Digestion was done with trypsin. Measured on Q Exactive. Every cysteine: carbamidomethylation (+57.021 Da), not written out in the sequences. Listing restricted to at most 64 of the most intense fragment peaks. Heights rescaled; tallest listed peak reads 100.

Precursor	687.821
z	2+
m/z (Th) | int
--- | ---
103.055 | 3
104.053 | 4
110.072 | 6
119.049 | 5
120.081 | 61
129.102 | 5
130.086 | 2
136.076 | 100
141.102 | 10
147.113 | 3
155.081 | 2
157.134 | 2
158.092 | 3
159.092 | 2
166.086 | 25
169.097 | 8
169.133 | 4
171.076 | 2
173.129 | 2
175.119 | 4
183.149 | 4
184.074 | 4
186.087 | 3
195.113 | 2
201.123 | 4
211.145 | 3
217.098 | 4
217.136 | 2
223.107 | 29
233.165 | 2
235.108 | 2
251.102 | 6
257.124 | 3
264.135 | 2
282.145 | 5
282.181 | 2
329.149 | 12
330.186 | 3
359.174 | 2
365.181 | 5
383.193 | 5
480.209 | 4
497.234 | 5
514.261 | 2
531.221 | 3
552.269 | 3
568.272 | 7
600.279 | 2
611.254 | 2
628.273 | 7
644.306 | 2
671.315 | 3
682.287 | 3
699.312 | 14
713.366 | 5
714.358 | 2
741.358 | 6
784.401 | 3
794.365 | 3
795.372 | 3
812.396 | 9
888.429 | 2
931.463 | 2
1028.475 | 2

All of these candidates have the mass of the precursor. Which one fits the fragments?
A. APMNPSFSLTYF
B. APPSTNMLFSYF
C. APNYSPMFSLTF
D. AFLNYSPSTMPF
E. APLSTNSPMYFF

Answer: B, APPSTNMLFSYF. b and y ions matched in the spectrum: 3 for A, 6 for B, 2 for C, 1 for D and 3 for E.

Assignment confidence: confident
Fragment matches: immonium M 104.053, immonium F 120.081, immonium Y 136.076, a2 141.102, y1 166.086, b2 169.097, PP internal 195.113, FS-H2O internal 217.098, SY-CO internal 223.107, FS internal 235.108, SY internal 251.102, PPS-H2O internal 264.135, PPS internal 282.145, y2 329.149, NML internal 359.174, PPST internal 383.193, PPSTN internal 497.234, PSTNM internal 531.221, b6 568.272, PPSTNM internal 628.273, PSTNML internal 644.306, a7 671.315, b7-NH3 682.287, b7 699.312, a8 784.401, b8-NH3 795.372, b8 812.396